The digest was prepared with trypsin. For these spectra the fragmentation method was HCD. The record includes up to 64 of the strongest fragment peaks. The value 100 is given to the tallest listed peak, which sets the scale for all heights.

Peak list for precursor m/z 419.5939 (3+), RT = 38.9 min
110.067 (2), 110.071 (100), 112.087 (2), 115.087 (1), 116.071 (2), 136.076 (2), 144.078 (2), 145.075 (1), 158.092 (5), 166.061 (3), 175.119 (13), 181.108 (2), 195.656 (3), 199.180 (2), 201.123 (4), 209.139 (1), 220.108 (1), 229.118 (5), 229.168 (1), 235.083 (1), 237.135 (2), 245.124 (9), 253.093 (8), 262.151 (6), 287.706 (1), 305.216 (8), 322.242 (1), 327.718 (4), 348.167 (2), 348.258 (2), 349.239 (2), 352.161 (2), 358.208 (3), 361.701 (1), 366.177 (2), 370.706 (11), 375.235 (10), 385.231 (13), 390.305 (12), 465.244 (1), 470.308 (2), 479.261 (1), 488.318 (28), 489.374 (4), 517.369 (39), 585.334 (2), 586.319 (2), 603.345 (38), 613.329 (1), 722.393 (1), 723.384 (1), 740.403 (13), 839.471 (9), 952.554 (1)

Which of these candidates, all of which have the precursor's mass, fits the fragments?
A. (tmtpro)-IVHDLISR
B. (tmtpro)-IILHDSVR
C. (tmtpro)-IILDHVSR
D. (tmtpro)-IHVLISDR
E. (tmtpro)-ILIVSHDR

A ((tmtpro)-IVHDLISR). Counting the matched b and y ions gives 11 for A, 2 for B, 3 for C, 4 for D and 2 for E.

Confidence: 0.99
What each peak is:
- y1, 175.119
- y2, 262.151
- y3, 375.235
- y4, 488.318
- y5, 603.345
- y6, 740.403
- y6++, 370.706
- y7, 839.471
- b2, 517.369
- b3++, 327.718
- b4++, 385.231
- y1-NH3, 158.092
- y2-NH3, 245.124
- y3-NH3, 358.208
- y4-H2O, 470.308
- y5-H2O, 585.334
- y5-NH3, 586.319
- y6-H2O, 722.393
- y6-NH3, 723.384
- y6-H2O++, 361.701
- a1, 390.305
- a2, 489.374
- internal IS, 201.123
- internal VH-CO, 209.139
- internal DL, 229.118
- internal VH, 237.135
- internal HD, 253.093
- internal VHD, 352.161
- internal HDL, 366.177
- internal VHDL, 465.244
- internal HDLI, 479.261
- immonium H, 110.071
- immonium R-NH3, 112.087
- whole tag, 305.216